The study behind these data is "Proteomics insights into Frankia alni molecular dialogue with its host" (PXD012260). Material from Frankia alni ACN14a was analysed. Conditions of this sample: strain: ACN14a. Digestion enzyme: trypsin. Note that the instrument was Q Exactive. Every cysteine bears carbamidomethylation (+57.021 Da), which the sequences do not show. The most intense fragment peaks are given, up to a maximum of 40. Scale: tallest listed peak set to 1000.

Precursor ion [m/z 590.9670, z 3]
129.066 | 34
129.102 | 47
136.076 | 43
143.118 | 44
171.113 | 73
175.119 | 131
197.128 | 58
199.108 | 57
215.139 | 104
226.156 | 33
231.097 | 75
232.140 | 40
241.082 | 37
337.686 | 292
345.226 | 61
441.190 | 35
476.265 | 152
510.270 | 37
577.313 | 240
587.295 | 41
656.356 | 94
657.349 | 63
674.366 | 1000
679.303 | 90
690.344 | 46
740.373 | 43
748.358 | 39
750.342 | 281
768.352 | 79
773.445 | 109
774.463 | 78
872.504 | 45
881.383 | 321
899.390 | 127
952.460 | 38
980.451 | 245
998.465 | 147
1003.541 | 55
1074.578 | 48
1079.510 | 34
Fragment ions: {"y1": 175.119, "y2": 232.140, "y3": 345.226, "y4": 476.265, "y5": 577.313, "y6": 674.366, "y6++": 337.686, "y7": 773.445, "y8": 872.504, "y9": 1003.541, "y10": 1074.578, "b7": 768.352, "b8": 899.390, "b9": 998.465, "y6-H2O": 656.356, "y6-NH3": 657.349, "b2-H2O": 241.082, "b6-H2O": 679.303, "b7-H2O": 750.342, "b8-H2O": 881.383, "b9-H2O": 980.451, "b10-H2O": 1079.510, "a2": 231.097, "internal-LG-CO": 143.118, "internal-LG": 171.113, "internal-VP": 197.128, "internal-PT": 199.108, "internal-IT": 215.139, "internal-THAM": 441.190}
Proposed peptide: EESITHAMVVPTMLGR
ID confidence: 99%
Lower-ranked matches: n/a
Formula: C75H127N21O24S2
Monoisotopic mass: 1769.8804 Da
Precursor error: -0.7 ppm
Matched intensity: 90%
Backbone bonds with an ion: 10 of 15
Taxon: Frankia alni
Measured neutral mass: 1769.879 Da
Residues the ladder does not order: E1-H6